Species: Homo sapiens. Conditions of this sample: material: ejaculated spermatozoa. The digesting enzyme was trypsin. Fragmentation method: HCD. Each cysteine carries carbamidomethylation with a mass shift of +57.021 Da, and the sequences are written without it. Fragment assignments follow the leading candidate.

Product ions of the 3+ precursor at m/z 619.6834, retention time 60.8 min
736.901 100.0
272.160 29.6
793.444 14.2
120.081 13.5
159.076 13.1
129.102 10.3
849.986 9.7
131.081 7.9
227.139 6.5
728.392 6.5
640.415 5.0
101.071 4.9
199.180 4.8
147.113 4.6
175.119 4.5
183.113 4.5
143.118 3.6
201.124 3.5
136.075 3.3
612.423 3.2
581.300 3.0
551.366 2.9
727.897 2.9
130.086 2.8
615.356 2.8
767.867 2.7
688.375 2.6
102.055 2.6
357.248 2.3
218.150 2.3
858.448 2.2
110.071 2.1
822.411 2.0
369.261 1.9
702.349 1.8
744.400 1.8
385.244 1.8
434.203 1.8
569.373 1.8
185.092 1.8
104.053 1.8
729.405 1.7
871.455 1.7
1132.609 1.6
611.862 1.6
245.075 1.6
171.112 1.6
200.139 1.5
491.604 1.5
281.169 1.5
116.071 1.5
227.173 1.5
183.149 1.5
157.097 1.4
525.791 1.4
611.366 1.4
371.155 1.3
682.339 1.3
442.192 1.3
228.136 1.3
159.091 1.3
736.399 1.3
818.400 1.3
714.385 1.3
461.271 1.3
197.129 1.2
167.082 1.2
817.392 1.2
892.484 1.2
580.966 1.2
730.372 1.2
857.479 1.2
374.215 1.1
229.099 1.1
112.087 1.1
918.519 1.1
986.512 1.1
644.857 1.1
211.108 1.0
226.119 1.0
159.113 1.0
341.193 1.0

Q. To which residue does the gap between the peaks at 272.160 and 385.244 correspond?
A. That is a gap of 113.084, so it matches leucine or isoleucine (L/I) (residue mass 113.084).

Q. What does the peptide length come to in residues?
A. The peptide is 16 residues long.

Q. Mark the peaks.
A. y1 +R 175.119, y3 +QA 374.215, y5 +QL 615.356, y6 +E 744.400, y7 +L 857.479, y9 +FQ 1132.609, y10^2 +R 644.857, y11^2 +S 688.375, y12^2 +P 736.901, y13^2 +I 793.444, y14^2 +L 849.986, b2 +SA 159.076, b3 +L 272.160, b4 +I 385.244, y12-18^2 727.897, y12-17^2 728.392, a2 131.081, a4 357.248, internal PS-28 157.097, internal PS-18 167.082, internal PS 185.092, internal PSR 341.193, internal PSRFQL 729.405, imm Q 101.071, imm E 102.055, imm R-17 112.087, imm F 120.081

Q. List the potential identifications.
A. SALIPSRFQLEQLQAR, 99%